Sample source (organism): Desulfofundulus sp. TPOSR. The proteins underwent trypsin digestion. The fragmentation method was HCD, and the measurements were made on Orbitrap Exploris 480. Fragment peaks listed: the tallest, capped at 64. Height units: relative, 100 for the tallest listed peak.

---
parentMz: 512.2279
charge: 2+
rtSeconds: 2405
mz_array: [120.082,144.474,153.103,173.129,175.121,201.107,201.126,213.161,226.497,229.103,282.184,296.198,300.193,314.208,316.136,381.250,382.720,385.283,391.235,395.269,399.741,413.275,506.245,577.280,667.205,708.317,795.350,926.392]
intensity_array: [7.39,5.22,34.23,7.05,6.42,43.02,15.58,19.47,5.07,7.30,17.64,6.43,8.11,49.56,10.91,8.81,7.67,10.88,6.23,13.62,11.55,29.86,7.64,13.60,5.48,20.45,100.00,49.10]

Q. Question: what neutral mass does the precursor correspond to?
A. 1022.441 Da, where the mass equals 2 times (m/z − 1.00728).

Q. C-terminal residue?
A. R = arginine.

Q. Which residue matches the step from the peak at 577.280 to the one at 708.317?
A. The difference is 131.037, which corresponds to methionine (M), residue mass 131.040.

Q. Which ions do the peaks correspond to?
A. [(175.12, "y1"), (201.11, "a2"), (229.10, "b2"), (316.14, "b3"), (506.25, "y4"), (577.28, "y5"), (708.32, "y6"), (795.35, "y7"), (926.39, "y8")]

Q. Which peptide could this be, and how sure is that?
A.
1. PMSMAEAMR | secure